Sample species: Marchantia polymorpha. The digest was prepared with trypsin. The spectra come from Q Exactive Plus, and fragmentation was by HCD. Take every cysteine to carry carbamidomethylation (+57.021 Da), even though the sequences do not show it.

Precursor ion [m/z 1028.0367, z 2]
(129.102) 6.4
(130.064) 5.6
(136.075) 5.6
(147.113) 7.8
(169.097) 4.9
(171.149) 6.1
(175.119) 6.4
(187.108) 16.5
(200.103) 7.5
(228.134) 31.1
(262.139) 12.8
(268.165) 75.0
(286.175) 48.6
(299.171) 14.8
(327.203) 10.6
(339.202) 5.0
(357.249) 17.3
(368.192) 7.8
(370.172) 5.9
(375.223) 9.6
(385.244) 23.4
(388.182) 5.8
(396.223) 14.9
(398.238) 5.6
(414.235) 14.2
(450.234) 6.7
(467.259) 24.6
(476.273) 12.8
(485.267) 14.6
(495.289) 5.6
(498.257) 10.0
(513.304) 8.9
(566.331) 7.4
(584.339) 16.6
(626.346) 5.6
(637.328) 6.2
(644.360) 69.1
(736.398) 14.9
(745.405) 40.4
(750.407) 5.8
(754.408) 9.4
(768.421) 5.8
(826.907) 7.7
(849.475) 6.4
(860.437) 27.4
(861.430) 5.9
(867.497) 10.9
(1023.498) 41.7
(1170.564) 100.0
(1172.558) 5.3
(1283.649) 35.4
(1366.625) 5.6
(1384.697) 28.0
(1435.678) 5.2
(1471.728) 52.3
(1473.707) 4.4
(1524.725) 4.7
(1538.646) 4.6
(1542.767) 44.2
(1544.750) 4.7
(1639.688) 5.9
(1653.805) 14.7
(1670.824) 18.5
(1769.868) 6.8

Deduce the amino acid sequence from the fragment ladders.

With m/z 1028.0367 and charge 2+, the precursor has a neutral mass of 2054.059 Da.

From the C-terminus, the y series, with water plus one proton (19.018) as its origin:
y1 147.113: +128.095 = K
y2 262.139: +115.026 = D
y3 375.223: +113.084 = L/I
y4 476.273: +101.050 = T
y6 644.360: +168.087 = possibly A + P
y7 745.405: +101.045 = T
y8 860.437: +115.032 = D
y9 1023.498: +163.061 = Y
y10 1170.564: +147.066 = F
y11 1283.649: +113.085 = L/I
y12 1384.697: +101.048 = T
y13 1471.728: +87.031 = S
y14 1542.767: +71.039 = A
y15 1670.824: +128.057 = Q
Difference between MH+ and the last y ion: 384.24 = a gap (residues unknown)

Starting from a proton (1.007), the b series reads from the N-terminus:
b2 187.108: +186.101 = possibly S + V
b3 286.175: +99.067 = V
b4 385.244: +99.069 = V
b5 513.304: +128.060 = Q
b6 584.339: +71.035 = A

Reading, N- to C-terminus: (186.101 Da)VVQASTLFYDT(168.087 Da)TLDK (unresolved stretches are given as masses). Read L as L or I.

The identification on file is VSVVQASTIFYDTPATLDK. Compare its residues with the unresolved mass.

186.101 = VS (calculated 186.100)
168.087 = PA (calculated 168.090)
The whole peptide comes to 2054.057 Da, against 2054.059 measured.

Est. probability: 0.99
Labelled peaks: 1170.56 (y10), 268.17 (b3-H2O), 644.36 (y6), 1471.73 (y13), 286.18 (b3), 1542.77 (y14), 1023.50 (y9), 745.41 (y7), 1283.65 (y11), 228.13 (internal VQ), 1384.70 (y12), 860.44 (y8), 385.24 (b4), 1670.82 (y15), 357.25 (a4), 584.34 (b6), 187.11 (b2), 299.17 (internal VQA), 1653.81 (y15-NH3), 414.24 (internal SVVQ), 476.27 (y4), 262.14 (y2), 867.50 (b9-H2O), 327.20 (internal VVQ), 498.26 (internal PATLD), 375.22 (y3), 754.41 (b8-H2O), 513.30 (b5), 147.11 (y1), 826.91 (y15-H2O++), 200.10 (internal QA), 566.33 (b6-H2O), 129.10 (y1-H2O), 388.18 (internal QAST), 398.24 (internal VVQA), 495.29 (b5-H2O), 626.35 (y6-H2O), 136.08 (imm. Y), 169.10 (b2-H2O)